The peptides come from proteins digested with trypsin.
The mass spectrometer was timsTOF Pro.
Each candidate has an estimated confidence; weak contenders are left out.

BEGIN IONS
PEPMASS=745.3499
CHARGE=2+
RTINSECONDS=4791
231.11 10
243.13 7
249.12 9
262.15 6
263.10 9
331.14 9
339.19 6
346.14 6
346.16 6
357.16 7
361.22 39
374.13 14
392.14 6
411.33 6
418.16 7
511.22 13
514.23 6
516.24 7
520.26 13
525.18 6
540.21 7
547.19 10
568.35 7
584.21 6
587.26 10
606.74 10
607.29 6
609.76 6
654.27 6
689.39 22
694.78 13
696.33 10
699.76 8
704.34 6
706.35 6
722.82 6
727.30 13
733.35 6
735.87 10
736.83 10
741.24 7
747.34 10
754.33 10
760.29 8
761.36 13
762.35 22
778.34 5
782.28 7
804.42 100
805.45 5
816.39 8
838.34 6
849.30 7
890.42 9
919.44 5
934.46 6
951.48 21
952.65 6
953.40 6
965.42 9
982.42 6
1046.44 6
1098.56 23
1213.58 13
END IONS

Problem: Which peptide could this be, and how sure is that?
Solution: EFDFFDNTIVSR
Assignment confidence: near certain

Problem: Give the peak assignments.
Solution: {"249.12": "a2", "262.15": "y2", "263.10": "internal FD", "361.22": "y3", "374.13": "b3-H2O", "392.14": "b3", "607.29": "y10^2", "689.39": "y6", "736.83": "prec-NH3^2", "804.42": "y7", "934.46": "y8-NH3", "951.48": "y8", "1098.56": "y9", "1213.58": "y10"}

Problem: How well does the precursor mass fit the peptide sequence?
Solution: By calculation the m/z is 745.3515, which means an error of -2.2 ppm.

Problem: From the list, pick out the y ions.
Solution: y2, y3, y6, y7, y8, y9 and y10.

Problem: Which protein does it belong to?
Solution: Semaphorin-4B-like (LOC113070610, A0A6P6MTX7, Carassius auratus), residues 268 to 279 (other genes whose proteins hold it: 49).